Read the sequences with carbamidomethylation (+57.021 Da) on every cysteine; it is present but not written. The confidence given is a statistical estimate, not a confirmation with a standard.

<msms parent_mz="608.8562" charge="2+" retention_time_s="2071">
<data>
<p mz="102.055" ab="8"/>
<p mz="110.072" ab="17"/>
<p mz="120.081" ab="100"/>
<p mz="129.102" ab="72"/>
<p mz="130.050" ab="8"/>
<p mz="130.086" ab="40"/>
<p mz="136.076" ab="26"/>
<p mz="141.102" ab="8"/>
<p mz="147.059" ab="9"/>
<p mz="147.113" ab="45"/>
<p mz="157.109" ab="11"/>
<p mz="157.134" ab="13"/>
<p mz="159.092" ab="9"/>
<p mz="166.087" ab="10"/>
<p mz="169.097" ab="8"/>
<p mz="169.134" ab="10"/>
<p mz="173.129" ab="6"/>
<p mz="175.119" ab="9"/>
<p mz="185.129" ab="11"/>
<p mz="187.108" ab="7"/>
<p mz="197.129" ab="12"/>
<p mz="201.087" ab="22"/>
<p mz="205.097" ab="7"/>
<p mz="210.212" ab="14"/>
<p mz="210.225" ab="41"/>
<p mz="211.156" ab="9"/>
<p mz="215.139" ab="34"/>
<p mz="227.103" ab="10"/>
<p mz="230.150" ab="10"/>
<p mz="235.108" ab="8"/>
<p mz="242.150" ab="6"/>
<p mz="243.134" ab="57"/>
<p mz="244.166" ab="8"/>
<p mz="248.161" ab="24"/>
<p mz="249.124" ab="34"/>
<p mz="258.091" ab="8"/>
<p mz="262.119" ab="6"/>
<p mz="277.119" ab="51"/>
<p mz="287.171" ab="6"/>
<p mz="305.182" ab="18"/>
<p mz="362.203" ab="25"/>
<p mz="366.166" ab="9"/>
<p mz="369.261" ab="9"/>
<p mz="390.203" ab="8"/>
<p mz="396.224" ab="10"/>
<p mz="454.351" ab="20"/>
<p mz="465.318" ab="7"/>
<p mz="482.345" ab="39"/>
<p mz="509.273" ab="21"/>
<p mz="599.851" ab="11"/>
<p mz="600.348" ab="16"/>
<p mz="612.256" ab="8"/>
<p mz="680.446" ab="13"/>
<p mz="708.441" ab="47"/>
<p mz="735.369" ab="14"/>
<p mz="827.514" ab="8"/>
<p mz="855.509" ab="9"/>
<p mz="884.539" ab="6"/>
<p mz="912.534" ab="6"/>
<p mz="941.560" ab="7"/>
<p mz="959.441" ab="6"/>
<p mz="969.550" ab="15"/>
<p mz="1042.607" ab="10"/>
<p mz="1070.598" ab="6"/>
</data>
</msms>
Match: RVLLPEFGGTK (prob. 0.99)
Mods: none
Chemical formula: C56H93N15O15
Bonds covered: 7 of 10
Protein: 10 kDa heat shock protein, mitochondrial (BOX15_Mlig009160g1, A0A267GPG5)
Location: 78-88
Observed mass: 1215.698 Da
Cleavage: one end was not made by the enzyme
Order not shown by the fragments: R1-L3, P5-E6
Annotation: 102.06 (imm. E), 120.08 (imm. F), 129.10 (y1-H2O), 130.09 (y1-NH3), 147.11 (y1), 205.10 (int FG), 227.10 (int PE), 230.15 (y2-H2O), 248.16 (y2), 249.12 (int EF-CO), 262.12 (int FGG), 277.12 (int EF), 287.17 (y3-H2O), 305.18 (y3), 362.20 (y4), 369.26 (b3), 454.35 (a4), 465.32 (b4-NH3), 482.35 (b4), 509.27 (y5), 599.85 (precursor-H2O²⁺), 600.35 (precursor-NH3²⁺), 680.45 (a6), 708.44 (b6), 735.37 (y7), 827.51 (a7), 855.51 (b7), 884.54 (a8), 912.53 (b8), 941.56 (a9), 969.55 (b9), 1042.61 (a10), 1070.60 (b10)

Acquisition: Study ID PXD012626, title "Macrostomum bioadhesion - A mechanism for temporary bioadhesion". In terms of species, the sample is from Macrostomum lignano. Conditions of this sample: strain: DV1. Digestion: trypsin. Spectra were recorded on Q Exactive using HCD fragmentation.